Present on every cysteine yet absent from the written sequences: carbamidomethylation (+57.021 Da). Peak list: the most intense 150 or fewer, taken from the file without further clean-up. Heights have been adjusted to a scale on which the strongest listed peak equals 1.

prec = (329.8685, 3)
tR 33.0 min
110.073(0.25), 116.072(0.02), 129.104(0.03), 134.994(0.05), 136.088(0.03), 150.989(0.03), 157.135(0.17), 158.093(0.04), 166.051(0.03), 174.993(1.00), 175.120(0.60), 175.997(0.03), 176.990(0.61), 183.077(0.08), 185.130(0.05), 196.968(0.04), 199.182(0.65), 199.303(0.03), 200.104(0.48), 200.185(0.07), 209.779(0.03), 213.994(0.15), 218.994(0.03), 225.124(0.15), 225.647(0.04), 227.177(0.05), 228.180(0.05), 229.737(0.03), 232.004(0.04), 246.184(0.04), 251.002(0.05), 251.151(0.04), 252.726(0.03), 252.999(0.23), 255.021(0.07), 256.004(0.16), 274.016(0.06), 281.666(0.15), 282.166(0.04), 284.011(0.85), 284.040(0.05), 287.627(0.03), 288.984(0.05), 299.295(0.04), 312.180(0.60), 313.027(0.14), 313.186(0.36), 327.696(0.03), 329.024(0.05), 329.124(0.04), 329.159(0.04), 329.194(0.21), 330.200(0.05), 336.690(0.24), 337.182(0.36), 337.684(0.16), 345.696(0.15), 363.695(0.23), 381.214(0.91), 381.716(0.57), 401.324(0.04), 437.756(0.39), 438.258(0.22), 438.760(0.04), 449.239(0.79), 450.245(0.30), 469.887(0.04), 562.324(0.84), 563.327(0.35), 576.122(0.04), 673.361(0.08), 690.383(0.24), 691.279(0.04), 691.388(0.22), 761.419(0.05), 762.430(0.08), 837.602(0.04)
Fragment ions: y1 (175.120), y2 (312.180), y3 (449.239), y3²⁺ (225.124), y4 (562.324), y4²⁺ (281.666), y5 (690.383), y5²⁺ (345.696), y6 (761.419), y6²⁺ (381.214), y7²⁺ (437.756), b2 (227.177), y1-NH3 (158.093), y5-NH3 (673.361), y5-NH3²⁺ (337.182), a2 (199.182), internal LA-CO (157.135), internal LA (185.130), internal AQ (200.104), internal LH (251.151), internal AQLH (450.245), imm(H) (110.073), a2 isotope (200.185), y4²⁺ isotope (282.166), y5-NH3²⁺ isotope (337.684), y6²⁺ isotope (381.716), y7²⁺ isotope (438.258), y7²⁺ 2nd isotope (438.760), y4 isotope (563.327), y5 isotope (691.388)
Putative IDs:
#1 LLAQLHHR | 99%
PTMs: none | Formula: C44H74N16O10 | Monoisotopic mass: 986.5774 Da | Protein: IQ domain-containing protein F3 (IQCF3, P0C7M6) | Location: 24-31 | Organism: Homo sapiens

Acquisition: Sample: Homo sapiens. The spectra were recorded with HCD fragmentation.